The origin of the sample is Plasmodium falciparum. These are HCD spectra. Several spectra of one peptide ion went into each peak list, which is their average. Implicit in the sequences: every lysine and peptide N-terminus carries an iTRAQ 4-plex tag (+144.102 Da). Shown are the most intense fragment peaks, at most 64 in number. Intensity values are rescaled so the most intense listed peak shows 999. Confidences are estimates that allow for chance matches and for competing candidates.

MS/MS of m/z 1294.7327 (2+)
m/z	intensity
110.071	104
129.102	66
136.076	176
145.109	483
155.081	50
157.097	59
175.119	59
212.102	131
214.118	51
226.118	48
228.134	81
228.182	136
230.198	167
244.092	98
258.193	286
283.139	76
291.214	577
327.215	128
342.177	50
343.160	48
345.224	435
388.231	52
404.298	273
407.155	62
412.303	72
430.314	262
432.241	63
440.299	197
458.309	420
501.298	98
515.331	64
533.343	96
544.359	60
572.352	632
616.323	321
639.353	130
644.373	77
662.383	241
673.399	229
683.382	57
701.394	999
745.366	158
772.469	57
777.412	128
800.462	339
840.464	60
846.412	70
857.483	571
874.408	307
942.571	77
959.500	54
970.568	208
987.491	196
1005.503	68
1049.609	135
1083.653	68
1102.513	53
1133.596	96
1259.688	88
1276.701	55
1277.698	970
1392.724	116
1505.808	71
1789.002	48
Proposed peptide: LSINEVGLLIDPMKDEELK, probability 99%
Chemical formula: C107[13C]9H198N25[15N]3O35S
Cleavages seen: 17 of 18
Source protein: Endoplasmic reticulum-resident calcium binding protein (ERC, Q8IIR7)
Residues: 155-173
Annotated peaks:
129.10,VG-CO internal
145.11,cleaved tag
157.10,VG internal
228.13,IN internal
230.20,a1
244.09,NE internal
258.19,b1
291.21,y1
327.22,b2-H2O
343.16,NEV internal
345.22,b2
388.23,KD internal
404.30,y2
430.31,a3
440.30,b3-H2O
458.31,b3
501.30,PMK internal
515.33,y3-H2O
533.34,y3
544.36,a4
572.35,b4
616.32,DPMK internal
644.37,y4-H2O
662.38,y4
673.40,a5
683.38,b5-H2O
701.39,b5
745.37,PMKDE internal
772.47,a6
777.41,y5
800.46,b6
840.46,b7-NH3
857.48,b7
874.41,PMKDEE internal
942.57,a8
970.57,b8
1049.61,y6
1083.65,b9
1259.69,y8-H2O
1277.70,y8
1392.72,y9
1505.81,y10
1789.00,y13